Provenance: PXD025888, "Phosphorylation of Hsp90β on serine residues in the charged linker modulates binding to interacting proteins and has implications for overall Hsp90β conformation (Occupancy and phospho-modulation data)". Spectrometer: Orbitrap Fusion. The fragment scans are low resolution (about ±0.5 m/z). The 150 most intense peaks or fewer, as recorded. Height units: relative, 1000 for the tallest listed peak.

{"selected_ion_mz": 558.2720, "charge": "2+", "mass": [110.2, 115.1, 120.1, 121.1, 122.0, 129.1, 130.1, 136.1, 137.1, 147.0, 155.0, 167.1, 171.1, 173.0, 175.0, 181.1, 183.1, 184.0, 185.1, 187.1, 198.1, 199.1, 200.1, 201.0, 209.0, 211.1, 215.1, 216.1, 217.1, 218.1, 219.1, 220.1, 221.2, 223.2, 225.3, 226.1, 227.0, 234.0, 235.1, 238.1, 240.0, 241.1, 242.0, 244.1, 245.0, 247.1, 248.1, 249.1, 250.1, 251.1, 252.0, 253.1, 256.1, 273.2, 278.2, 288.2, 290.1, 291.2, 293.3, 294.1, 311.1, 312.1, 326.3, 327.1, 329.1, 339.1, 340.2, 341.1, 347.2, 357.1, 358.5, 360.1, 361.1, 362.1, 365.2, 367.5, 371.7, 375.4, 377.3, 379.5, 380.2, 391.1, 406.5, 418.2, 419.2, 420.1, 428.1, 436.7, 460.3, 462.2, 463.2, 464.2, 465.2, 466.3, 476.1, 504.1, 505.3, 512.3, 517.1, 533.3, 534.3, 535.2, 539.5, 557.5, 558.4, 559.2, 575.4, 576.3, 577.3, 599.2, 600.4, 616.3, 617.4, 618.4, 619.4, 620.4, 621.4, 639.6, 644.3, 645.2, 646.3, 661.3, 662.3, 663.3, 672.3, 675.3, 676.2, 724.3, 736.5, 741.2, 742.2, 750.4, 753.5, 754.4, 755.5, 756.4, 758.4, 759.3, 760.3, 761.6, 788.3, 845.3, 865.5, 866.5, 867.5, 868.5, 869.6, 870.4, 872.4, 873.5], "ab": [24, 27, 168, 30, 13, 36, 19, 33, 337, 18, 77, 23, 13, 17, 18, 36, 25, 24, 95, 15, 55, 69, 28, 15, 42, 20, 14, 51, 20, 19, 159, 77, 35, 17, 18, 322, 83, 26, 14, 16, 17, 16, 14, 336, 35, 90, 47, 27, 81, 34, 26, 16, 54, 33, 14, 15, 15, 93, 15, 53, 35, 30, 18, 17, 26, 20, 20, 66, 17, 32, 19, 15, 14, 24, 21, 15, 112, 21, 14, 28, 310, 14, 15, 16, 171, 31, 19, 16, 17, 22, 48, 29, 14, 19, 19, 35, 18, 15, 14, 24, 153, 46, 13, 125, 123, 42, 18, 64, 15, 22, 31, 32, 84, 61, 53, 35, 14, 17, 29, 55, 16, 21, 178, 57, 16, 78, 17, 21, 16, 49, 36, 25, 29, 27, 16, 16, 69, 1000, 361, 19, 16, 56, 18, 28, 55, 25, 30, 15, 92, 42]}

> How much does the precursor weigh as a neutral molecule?
First m/z − 1.00728, then × 2: 1114.529 Da.

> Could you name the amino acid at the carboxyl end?
The residue is arginine (R).

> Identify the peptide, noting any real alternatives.
ENLPQDYAR(+10.01)
Certainty: confident

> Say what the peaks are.
185.1: y1
256.1: y2
419.2: y3
534.3: y4
662.3: y5
759.3: y6
380.2: y6++
872.4: y7
244.1: b2
357.1: b3
167.1: y1-H2O
644.3: y5-H2O
226.1: b2-H2O
216.1: a2
329.1: a3
136.1: Imm-Y
420.1: y3 iso1
535.2: y4 iso1
663.3: y5 iso1
760.3: y6 iso1
873.5: y7 iso1

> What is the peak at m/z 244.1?
m/z 244.1 = b2; the first 2 residues (EN), charge 1+.

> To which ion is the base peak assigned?
Peak m/z 759.3 -> y6: the last 6 residues (PQDYAR), charge 1+.

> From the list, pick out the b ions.
b2 and b3.